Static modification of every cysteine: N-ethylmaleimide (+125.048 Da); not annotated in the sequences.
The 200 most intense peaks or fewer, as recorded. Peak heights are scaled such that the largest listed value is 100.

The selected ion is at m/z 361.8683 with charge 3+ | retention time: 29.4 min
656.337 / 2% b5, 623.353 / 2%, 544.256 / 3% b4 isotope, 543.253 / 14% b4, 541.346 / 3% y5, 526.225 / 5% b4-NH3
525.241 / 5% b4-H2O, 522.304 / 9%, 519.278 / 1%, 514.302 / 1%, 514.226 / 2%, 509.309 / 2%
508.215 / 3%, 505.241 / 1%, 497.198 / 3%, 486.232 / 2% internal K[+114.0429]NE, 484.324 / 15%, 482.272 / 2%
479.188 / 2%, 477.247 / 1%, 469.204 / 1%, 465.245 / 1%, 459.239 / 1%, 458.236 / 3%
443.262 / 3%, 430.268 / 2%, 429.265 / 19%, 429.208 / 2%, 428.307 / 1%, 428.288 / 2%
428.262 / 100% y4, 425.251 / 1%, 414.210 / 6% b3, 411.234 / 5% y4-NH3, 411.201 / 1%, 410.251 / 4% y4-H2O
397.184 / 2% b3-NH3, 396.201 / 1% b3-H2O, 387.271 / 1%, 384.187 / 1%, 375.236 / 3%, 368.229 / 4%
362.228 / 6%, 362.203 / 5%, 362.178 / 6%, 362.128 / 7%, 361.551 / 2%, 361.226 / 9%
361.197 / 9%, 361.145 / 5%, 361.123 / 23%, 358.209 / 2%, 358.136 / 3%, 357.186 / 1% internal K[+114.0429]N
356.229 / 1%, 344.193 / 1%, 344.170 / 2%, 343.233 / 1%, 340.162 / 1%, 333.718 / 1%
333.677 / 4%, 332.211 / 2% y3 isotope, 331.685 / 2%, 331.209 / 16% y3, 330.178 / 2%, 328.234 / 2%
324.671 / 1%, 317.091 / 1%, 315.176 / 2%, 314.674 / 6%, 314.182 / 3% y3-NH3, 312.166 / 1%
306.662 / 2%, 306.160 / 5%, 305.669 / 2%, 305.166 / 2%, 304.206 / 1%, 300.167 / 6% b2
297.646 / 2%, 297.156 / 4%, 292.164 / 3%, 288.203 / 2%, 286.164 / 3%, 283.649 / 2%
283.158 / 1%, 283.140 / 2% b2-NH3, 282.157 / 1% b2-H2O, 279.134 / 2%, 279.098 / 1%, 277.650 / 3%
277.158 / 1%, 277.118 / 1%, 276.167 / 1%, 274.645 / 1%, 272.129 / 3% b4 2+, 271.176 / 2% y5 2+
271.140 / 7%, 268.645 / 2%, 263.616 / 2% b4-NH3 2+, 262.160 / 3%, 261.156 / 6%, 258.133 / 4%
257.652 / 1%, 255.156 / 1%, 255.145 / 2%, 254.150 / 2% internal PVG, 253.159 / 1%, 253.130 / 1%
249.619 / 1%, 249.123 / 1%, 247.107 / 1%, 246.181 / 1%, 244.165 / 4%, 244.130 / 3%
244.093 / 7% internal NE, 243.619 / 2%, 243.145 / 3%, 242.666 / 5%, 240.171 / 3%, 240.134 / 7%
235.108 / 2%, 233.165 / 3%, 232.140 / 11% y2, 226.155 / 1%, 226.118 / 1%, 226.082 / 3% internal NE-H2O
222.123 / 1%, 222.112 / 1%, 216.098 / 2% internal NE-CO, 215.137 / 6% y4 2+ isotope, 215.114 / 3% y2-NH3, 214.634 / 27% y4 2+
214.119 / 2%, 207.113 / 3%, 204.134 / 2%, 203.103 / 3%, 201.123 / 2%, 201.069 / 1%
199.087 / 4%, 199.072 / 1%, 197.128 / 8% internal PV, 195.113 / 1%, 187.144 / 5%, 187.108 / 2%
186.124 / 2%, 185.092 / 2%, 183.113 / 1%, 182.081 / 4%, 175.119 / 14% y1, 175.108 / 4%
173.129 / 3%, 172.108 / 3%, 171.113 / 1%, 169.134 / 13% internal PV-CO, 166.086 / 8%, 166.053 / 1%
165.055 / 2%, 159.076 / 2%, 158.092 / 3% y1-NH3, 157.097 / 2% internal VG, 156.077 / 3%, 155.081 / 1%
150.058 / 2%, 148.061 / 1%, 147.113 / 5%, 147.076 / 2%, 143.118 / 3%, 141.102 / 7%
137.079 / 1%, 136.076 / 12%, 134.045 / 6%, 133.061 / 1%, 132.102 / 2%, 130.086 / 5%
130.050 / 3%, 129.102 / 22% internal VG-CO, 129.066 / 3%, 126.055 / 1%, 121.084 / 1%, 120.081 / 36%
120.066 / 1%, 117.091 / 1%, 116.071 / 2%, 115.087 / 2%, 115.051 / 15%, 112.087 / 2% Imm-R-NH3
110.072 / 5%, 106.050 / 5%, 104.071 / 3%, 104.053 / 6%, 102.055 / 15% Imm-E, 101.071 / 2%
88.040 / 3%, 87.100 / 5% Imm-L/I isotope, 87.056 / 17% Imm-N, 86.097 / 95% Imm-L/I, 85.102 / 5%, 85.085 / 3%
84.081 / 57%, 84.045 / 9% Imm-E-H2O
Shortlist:
#1 GK[+114.0429]NELPVGR, 0.99
Elemental formula: C45H78N16O15; Calculated mass: 1082.5833 Da; Backbone bonds with an ion: 7 of 8; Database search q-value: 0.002; Organism: Caenorhabditis elegans

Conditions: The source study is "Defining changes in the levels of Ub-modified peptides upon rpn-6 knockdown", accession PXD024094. Sample source (organism): Caenorhabditis elegans. Sample conditions: material: whole worms; genotype: wild type; time: day 5 of adulthood; extract: diGly (K-ε-GG) peptide enrichment; treatment: rpn-6 RNAi. Digestion of the proteins employed trypsin. MS/MS on Q Exactive HF, fragmentation by HCD.